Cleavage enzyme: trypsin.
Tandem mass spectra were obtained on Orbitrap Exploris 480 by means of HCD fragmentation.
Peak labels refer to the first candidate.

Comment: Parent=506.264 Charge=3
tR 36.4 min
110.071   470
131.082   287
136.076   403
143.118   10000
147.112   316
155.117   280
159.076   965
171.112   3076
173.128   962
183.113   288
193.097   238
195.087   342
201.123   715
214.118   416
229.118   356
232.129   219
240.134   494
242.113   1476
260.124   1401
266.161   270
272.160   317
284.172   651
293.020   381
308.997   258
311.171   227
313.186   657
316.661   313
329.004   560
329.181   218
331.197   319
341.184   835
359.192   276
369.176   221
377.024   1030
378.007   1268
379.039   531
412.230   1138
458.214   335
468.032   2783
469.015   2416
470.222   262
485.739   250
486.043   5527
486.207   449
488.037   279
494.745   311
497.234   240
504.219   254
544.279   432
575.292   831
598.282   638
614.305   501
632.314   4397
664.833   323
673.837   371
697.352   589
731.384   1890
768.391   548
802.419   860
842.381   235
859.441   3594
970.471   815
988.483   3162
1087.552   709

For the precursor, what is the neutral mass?
It is 1515.770 Da, since (m/z − 1.00728) × 3 gives that value.

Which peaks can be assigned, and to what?
147.112 -> y1+ | 284.172 -> y2+ | 412.230 -> y4+ | 575.292 -> y5+ | 632.314 -> y6+ | 316.661 -> y6++ | 731.384 -> y7+ | 802.419 -> y8+ | 859.441 -> y9+ | 988.483 -> y10+ | 494.745 -> y10++ | 1087.552 -> y11+ | 544.279 -> y11++ | 673.837 -> y14++ | 171.112 -> b2+ | 272.160 -> b3+ | 329.181 -> b4+ | 266.161 -> y2-H2O+ | 970.471 -> y10-H2O+ | 485.739 -> y10-H2O++ | 614.305 -> y13-H2O++ | 664.833 -> y14-H2O++ | 311.171 -> b4-H2O+ | 697.352 -> b8-H2O+ | 768.391 -> b9-H2O+ | 143.118 -> a2+ | 131.082 -> int. TG-CO | 159.076 -> int. TG | 173.128 -> int. VT-CO | 183.113 -> int. VT-H2O | 195.087 -> int. GH | 201.123 -> int. VT | 229.118 -> int. VE | 242.113 -> int. TGT-H2O | 260.124 -> int. TGT | 359.192 -> int. VTGT | 110.071 -> imm(H) | 136.076 -> imm(Y)

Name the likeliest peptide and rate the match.
AVTGTVEGAVGYAGHK
Confidence: secure

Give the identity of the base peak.
At m/z 143.118: a2+, corresponding to the first 2 residues (AV), charge 1+, minus CO.

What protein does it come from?
Seed biotin-containing protein SBP65 (HID58_016451, A0ABQ8DMY3, Brassica napus), residues 520 to 535 (not unique: other genes encoding it, 2).

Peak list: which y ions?
y1, y2, y4, y5, y6, y7, y8, y9, y10, y11 and y14.

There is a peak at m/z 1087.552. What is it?
The peak at m/z 1087.552 is assigned to y11+, which represents the last 11 residues (VEGAVGYAGHK), charge 1+.